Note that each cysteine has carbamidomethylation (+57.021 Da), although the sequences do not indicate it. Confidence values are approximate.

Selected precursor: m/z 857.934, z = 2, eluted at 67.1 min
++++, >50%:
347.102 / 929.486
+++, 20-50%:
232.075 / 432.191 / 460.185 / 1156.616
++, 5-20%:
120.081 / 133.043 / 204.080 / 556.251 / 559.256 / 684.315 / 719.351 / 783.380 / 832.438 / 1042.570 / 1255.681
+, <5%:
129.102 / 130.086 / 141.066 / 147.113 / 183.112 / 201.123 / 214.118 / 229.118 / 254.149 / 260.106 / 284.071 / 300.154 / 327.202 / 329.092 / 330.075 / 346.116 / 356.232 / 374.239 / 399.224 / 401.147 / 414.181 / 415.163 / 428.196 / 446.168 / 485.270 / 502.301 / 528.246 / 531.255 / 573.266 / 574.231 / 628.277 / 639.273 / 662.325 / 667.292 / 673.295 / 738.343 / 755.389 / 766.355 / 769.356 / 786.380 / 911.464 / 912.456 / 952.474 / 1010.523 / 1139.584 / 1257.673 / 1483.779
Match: CADIVNLPLGCQQVK
Chance of being right: 0.99
Modifications: only the fixed ones; Monoisotopic mass: 1713.8542 Da; Matched intensity: 83%; Cleavages seen: 12 of 14; Protein's organism: Dreissena polymorpha; Neutral mass: 1713.853 Da; Order not shown by the fragments: C1-A2, Q13-V14
What each peak is: 147.113 = y1, 374.239 = y3, 502.301 = y4, 662.325 = y5, 719.351 = y6, 832.438 = y7, 929.486 = y8, 1042.570 = y9, 1156.616 = y10, 1255.681 = y11, 1483.779 = y13, 232.075 = b2, 347.102 = b3, 460.185 = b4, 559.256 = b5, 673.295 = b6, 786.380 = b7, 129.102 = y1-H2O, 130.086 = y1-NH3, 356.232 = y3-H2O, 485.270 = y4-NH3, 912.456 = y8-NH3, 1139.584 = y10-NH3, 329.092 = b3-H2O, 769.356 = b7-NH3, 133.043 = a1, 204.080 = a2, 432.191 = a4, 531.255 = a5, 201.123 = internal-DI-CO, 214.118 = internal-VN, 229.118 = internal-DI, 300.154 = internal-ADI, 327.202 = internal-IVN, 346.116 = internal-GCQ, 399.224 = internal-ADIV, 428.196 = internal-PLGC, 556.251 = internal-PLGCQ, 684.315 = internal-PLGCQQ

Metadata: Origin (species): Dreissena polymorpha. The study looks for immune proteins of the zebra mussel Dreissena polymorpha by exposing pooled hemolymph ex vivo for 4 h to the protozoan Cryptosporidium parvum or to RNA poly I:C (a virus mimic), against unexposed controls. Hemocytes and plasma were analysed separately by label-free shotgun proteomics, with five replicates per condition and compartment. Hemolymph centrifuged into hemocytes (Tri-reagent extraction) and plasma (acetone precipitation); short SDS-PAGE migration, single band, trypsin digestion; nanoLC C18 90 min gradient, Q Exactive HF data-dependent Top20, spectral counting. Peptides were produced with trypsin as the protease. Spectra from Q Exactive HF.